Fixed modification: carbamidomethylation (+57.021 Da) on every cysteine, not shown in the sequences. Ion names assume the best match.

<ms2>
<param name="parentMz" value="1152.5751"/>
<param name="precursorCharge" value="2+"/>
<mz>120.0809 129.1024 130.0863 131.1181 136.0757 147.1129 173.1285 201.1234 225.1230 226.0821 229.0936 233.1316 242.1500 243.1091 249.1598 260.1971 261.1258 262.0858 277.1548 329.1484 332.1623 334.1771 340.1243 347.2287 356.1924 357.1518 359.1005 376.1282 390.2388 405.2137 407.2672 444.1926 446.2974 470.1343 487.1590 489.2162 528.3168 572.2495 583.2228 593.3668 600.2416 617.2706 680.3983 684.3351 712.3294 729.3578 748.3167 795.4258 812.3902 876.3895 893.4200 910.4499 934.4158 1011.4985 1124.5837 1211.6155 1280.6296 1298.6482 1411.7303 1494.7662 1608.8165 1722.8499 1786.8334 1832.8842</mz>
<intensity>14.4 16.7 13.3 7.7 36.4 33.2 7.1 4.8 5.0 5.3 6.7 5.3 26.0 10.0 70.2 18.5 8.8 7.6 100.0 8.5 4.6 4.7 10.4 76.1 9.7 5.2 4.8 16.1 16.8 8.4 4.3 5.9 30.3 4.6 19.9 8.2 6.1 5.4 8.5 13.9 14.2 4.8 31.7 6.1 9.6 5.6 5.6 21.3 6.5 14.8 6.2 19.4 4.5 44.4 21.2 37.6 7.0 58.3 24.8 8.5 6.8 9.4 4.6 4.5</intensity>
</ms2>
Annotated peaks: {"147.1129": "y1 +K", "260.1971": "y2 +L", "347.2287": "y3 +S", "446.2974": "y4 +V", "593.3668": "y5 +F", "680.3983": "y6 +S", "795.4258": "y7 +D", "910.4499": "y8 +D", "1011.4985": "y9 +T", "1124.5837": "y10 +L", "1211.6155": "y11 +S", "1298.6482": "y12 +S", "1411.7303": "y13 +L", "277.1548": "b2 +LY", "390.2388": "b3 +L", "893.4200": "b7", "129.1024": "y1-H2O", "130.0863": "y1-NH3", "1280.6296": "y12-H2O", "1494.7662": "y14-CH4SO", "1608.8165": "y15-CH4SO", "1722.8499": "y16-CH4SO", "729.3578": "b6-NH3", "876.3895": "b7-NH3", "249.1598": "a2", "173.1285": "int LS-CO", "201.1234": "int LS", "229.0936": "int NN", "233.1316": "int M[Oxidation]L-CO", "242.1500": "int LQ", "243.1091": "int QN", "261.1258": "int M[Oxidation]L", "262.0858": "int NM[Oxidation]", "334.1771": "int SFV", "356.1924": "int LQN", "357.1518": "int QNN", "376.1282": "int NNM[Oxidation]", "405.2137": "int YLQ", "489.2162": "int NNM[Oxidation]L", "120.0809": "Imm-F", "136.0757": "Imm-Y"}
First choice: LYLQNNM[Oxidation]LSSLTDDSFVSLK
How sure: confident, 99%
Elemental formula: C101H162N24O35S
Mass error: +0.1 ppm
Intensity explained: 85%
Backbone bonds with an ion: 15 of 19
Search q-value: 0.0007
Residues the ladder does not order: L1-Y2, Q4-M7

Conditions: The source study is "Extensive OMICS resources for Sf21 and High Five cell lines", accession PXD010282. The study covers Spodoptera frugiperda and Trichoplusia ni. Digested with trypsin. The peak lists were processed by MaxQuant, which moves fragments of known charge to their 1+ m/z.